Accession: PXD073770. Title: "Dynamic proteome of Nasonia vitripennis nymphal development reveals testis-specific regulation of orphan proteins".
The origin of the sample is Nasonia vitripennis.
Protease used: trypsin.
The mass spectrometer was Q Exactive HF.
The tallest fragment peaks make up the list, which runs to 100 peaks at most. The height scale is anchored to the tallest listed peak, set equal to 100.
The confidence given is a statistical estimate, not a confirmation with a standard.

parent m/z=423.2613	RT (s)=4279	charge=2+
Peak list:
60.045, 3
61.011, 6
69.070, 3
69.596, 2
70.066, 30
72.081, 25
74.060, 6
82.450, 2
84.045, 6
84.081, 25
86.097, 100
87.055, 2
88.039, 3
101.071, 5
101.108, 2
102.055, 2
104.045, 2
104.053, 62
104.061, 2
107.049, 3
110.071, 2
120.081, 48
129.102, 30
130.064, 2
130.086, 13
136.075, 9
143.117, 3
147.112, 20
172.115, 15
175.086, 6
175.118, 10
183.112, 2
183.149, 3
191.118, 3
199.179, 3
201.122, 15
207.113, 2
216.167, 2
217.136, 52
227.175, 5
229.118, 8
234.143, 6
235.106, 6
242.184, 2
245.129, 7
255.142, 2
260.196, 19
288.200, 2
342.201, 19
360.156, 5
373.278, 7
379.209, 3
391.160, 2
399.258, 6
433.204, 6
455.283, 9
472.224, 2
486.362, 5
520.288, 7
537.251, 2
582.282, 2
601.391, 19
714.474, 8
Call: MLDLILK
Probability: 0.35
Also possible: MLDILLK (prob. 0.30); MIDILLK (prob. 0.30)
These differ only by I and L, which have the same mass.
Measured neutral mass: 844.508 Da
Identified fragments under the best match: Imm-L/I at 86.097, Imm-M at 104.053, a2 at 217.136, y1-H2O at 129.102, Imm-K-NH3 at 84.081, y1 at 147.112, int LDL at 342.201, y2 at 260.196, y5 at 601.391, int LD-CO at 201.122, y1-NH3 at 130.086, int LDLI at 455.283, int LD at 229.118, y6 at 714.474, y3 at 373.278, b2 at 245.129, b3 at 360.156, y4 at 486.362, int LI at 227.175, Imm-D at 88.039, int LI-CO at 199.179, Imm-K at 101.108, y2-H2O at 242.184